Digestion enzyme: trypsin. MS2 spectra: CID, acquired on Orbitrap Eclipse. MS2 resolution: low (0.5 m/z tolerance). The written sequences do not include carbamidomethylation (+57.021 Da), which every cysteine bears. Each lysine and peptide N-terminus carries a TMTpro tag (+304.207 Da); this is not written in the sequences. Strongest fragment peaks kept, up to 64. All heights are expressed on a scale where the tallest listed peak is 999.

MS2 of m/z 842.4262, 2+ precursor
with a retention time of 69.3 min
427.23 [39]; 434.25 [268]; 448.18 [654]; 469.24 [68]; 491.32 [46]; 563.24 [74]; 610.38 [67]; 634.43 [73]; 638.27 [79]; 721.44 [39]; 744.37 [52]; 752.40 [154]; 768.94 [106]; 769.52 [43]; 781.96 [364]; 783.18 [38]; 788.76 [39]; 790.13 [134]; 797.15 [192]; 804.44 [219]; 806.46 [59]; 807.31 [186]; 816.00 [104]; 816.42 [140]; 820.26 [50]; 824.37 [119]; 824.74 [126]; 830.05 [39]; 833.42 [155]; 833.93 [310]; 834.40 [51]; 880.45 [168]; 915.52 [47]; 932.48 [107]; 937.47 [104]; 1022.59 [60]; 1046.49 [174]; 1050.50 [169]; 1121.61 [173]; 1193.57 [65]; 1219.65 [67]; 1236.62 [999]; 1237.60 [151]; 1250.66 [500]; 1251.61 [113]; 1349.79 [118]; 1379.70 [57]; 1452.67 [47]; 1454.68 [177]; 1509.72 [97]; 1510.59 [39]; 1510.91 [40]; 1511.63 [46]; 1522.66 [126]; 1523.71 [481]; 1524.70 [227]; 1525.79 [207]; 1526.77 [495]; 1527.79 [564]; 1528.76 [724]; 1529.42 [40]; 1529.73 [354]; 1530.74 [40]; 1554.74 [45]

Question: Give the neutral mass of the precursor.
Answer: 1682.838 Da, which is the difference m/z − 1.00728 multiplied by 2.

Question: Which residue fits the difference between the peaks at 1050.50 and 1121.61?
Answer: Gap: 71.11 | Match: alanine (A) | Residue mass: 71.04

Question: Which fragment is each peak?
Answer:
m/z 448.18: y(3) +LCR
m/z 563.24: y(4) +D
m/z 634.43: y(5) +A
m/z 804.44: y(7) +GL
m/z 932.48: y(8) +Q
m/z 1046.49: y(9) +N
m/z 1193.57: y(10) +F
m/z 1250.66: y(11) +G
m/z 434.25: b(1) +E
m/z 491.32: b(2) +G
m/z 638.27: b(3) +F
m/z 752.40: b(4) +N
m/z 880.45: b(5) +Q
m/z 937.47: b(6) +G
m/z 1050.50: b(7) +L
m/z 1121.61: b(8) +A
m/z 1236.62: b(9) +D
m/z 1349.79: b(10) +L
m/z 1509.72: b(11) +C
m/z 915.52: y(8)-17
m/z 1219.65: b(9)-17
m/z 610.38: a(3)
m/z 1022.59: a(7)
m/z 833.42: precursor-18(2+)
m/z 1237.60: b(9) 13C
m/z 1251.61: y(11) 13C
m/z 1510.59: b(11) 13C

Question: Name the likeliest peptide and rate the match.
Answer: EGFNQGLADLCR (confidence 99%)

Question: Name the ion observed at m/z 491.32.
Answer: m/z 491.32 corresponds to b(2), i.e. the first 2 residues (EG), charge 1+.

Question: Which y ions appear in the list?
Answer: y3, y4, y5, y7, y8, y9, y10 and y11.

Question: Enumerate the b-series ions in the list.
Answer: b1, b2, b3, b4, b5, b6, b7, b8, b9, b10 and b11.

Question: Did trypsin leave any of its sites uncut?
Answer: No missed sites.